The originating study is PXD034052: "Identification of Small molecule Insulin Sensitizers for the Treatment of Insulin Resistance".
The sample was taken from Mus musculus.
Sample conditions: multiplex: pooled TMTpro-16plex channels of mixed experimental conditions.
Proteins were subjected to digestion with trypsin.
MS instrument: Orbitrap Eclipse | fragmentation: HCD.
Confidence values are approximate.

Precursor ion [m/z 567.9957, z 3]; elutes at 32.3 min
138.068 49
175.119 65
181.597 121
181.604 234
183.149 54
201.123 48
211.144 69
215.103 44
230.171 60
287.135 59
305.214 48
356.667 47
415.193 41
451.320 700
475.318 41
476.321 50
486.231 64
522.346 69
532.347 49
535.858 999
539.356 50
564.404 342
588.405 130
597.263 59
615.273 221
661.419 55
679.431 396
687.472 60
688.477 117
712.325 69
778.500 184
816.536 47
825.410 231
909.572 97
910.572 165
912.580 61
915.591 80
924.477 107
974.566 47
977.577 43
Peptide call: TGQQAEPLVVDLK(+304.21) (confident)
Mods: a TMTpro tag on K13
Monoisotopic mass: 1700.9633 Da
Mass error: +1.1 ppm
Intensity explained: 50%
Bond coverage: 10 of 12
Protein: Disabled homolog 2 (Dab2, P98078)
Location: 151-163
Organism: Mus musculus
Precursor neutral mass: 1700.965 Da
Order not shown by the fragments: T1-Q3
Peak assignments: 451.320 y1, 679.431 y3, 564.404 y2, 825.410 b8, 615.273 b6, 778.500 y4, 924.477 b9, 211.144 int. PL, 712.325 b7, 486.231 b5, 287.135 b3, 597.263 b6-H2O, 661.419 y3-H2O, 183.149 int. PL-CO, 305.214 tag ion, 215.103 int. VD, 415.193 b4